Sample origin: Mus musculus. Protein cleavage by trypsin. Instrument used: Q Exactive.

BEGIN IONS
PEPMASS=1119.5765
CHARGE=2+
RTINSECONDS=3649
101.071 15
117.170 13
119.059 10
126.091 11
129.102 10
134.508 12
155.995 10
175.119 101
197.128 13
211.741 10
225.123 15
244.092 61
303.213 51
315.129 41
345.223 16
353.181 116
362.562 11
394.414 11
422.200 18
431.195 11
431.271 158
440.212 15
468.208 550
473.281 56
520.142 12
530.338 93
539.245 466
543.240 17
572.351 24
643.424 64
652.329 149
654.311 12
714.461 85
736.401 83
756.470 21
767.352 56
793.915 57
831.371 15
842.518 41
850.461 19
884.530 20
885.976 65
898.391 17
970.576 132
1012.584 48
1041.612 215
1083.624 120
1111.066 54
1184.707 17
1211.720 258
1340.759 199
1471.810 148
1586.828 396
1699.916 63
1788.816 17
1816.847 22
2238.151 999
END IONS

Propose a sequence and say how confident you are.
[Gln->pyro-Glu]-QIQDAIDMEK[Acetyl]AQQALVQKR, confident

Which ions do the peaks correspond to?
101.071 (Imm-Q), 126.091 (Imm-K(ac)-NH3), 175.119 (y1), 197.128 (a2), 225.123 (b2), 244.092 (internal QD), 303.213 (y2), 315.129 (internal QDA), 353.181 (b3), 431.195 (internal MEK[Acetyl]), 431.271 (y3), 440.212 (a4), 468.208 (b4), 530.338 (y4), 539.245 (b5), 643.424 (y5), 652.329 (b6), 714.461 (y6), 736.401 (y12++), 767.352 (b7), 793.915 (y13++), 842.518 (y7), 850.461 (y14++), 885.976 (y15++), 898.391 (b8), 970.576 (y8), 1041.612 (y9), 1111.066 (prec-NH3++), 1211.720 (y10), 1340.759 (y11), 1471.810 (y12), 1586.828 (y13), 1699.916 (y14), 2238.151 (prec)

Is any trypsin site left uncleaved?
The count is 1, after K18.

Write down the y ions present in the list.
y1, y2, y3, y4, y5, y6, y7, y8, y9, y10, y11, y12, y13, y14 and y15.

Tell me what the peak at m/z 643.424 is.
The ion y5 gives the peak at m/z 643.424; it corresponds to the last 5 residues (LVQKR), charge 1+.